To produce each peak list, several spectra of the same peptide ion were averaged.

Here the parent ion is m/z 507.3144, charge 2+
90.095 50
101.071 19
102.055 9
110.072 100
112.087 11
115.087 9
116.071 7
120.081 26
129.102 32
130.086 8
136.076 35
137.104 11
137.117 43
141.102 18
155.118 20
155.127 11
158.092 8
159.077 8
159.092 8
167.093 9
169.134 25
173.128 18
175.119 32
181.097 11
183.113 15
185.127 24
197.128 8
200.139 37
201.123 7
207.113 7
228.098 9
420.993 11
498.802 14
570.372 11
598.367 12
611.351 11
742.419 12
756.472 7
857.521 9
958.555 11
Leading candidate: RTIQVLQR (0.90)
Modifications: none; Formula: C43H80N16O12; Matched intensity: 17%; Species: Escherichia coli; Residues whose order the peaks leave open: I3-V5, L6-Q7
Labelled peaks:
175.119  y1
101.071  immonium Q
498.802  parent-NH3++
598.367  b5
570.372  a5
112.087  immonium R-NH3
857.521  y7
158.092  y1-NH3
756.472  y6

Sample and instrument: Sample from Escherichia coli. Ion dissociation was performed by HCD.